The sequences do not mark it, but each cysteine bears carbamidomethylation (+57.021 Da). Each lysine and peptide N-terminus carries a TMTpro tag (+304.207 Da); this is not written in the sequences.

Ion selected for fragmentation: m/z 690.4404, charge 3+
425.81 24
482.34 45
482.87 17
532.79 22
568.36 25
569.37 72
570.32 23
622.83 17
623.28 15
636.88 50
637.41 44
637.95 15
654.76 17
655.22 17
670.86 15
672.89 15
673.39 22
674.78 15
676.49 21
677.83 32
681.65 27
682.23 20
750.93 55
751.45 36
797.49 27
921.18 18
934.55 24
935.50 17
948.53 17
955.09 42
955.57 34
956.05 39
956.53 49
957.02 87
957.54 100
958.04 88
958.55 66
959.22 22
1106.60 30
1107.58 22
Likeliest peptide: KLITAHVEPLLAR (very high, 99%)
Formula: C83[13C]14H167N21[15N]4O23
Precursor error: -1.2 ppm
Bonds covered: 7 of 12
From protein: Interferon regulatory factor 4 (IRF4, Q15306)
Location: 399-411
Neutral mass: 2068.299 Da
Interpreted peaks: 425.81 = b(2)++ | 482.34 = b(3)++ | 532.79 = b(4)++ | 568.36 = b(5)++ | 569.37 = y(5) | 570.32 = y(5) isotope | 636.88 = b(6)++ | 750.93 = b(8)++ | 797.49 = y(7) | 934.55 = y(8) | 935.50 = y(8) isotope | 948.53 = b(12)++ | 1106.60 = y(10) | 1107.58 = y(10) isotope

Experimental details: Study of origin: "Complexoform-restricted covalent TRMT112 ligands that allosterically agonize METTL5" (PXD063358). The sample is from Homo sapiens. Recorded for this sample: strain: Ramos; material: cells; extract: streptavidin enrichment of probe-labelled proteins (protein-directed ABPP); method: TMT multiplex, MS3, Orbitrap; multiplexed conditions: DMSO or competitors FWG-1A, FWG-1B, FWG-2A, FWG-2B (50 µM, 3 h) followed by alkyne probes FWG-3A, FWG-3B, FWG-4A, FWG-4B (10 µM, 1 h); fraction: 01. Protein digestion was performed with trypsin. The method of fragmentation was CID. Low-resolution MS/MS; allow 0.5 m/z on fragment masses.